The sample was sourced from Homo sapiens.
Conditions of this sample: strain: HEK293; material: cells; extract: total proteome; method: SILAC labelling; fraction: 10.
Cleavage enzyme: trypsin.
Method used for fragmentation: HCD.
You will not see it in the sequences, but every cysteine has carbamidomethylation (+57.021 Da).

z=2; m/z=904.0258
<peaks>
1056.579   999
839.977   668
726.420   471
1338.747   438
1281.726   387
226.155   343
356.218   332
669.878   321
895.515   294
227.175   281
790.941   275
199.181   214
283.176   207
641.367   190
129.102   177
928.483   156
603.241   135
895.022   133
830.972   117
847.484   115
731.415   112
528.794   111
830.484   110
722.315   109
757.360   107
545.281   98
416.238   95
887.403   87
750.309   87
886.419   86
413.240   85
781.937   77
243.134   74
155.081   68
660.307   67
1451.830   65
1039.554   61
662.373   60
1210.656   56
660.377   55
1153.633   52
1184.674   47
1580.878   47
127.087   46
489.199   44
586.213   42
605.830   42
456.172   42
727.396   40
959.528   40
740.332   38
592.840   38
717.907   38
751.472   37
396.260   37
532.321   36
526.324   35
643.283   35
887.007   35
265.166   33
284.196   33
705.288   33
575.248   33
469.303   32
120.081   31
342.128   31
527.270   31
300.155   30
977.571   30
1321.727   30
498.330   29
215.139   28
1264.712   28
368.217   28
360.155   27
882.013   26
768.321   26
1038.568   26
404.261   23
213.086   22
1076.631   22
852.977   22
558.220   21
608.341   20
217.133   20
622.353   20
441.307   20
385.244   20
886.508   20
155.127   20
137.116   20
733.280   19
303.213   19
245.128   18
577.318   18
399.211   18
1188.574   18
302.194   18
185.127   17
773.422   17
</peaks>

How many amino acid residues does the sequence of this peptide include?
Residues: 16.

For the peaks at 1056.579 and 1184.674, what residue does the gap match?
The gap comes to 128.095. The residue that fits is lysine (K), residue mass 128.095.

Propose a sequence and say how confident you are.
LLELGPKPEVAQQTRK
P(correct): 99%
Also possible: -

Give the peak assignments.
127.087 GP-CO internal, 129.102 y1-H2O, 155.081 GP internal, 199.181 a2, 215.139 LE-CO internal, 226.155 PK internal, 227.175 b2, 243.134 LE internal, 283.176 GPK internal, 300.155 ELG internal, 303.213 y2, 356.218 b3, 396.260 LGPK internal, 404.261 y3, 413.240 LELG internal, 441.307 a4, 469.303 b4, 498.330 a5, 526.324 b5, 528.794 y9++, 532.321 y4, 592.840 y10++, 622.353 PKPEVA internal, 641.367 y11++, 660.377 y5, 669.878 y12++, 717.907 y13-NH3++, 726.420 y13++, 731.415 y6, 751.472 b7, 781.937 y14-H2O++, 790.941 y14++, 830.484 y7, 830.972 b15++, 847.484 y15++, 895.022 p-H2O++, 895.515 p-NH3++, 959.528 y8, 977.571 b9, 1038.568 y9-H2O, 1039.554 y9-NH3, 1056.579 y9, 1076.631 b10, 1184.674 y10, 1264.712 y11-NH3, 1281.726 y11, 1321.727 y12-NH3, 1338.747 y12, 1451.830 y13, 1580.878 y14

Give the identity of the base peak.
You are looking at y9 at m/z 1056.579, which corresponds to the last 9 residues (PEVAQQTRK), charge 1+.

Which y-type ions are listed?
y2, y3, y4, y5, y6, y7, y8, y9, y10, y11, y12, y13, y14 and y15.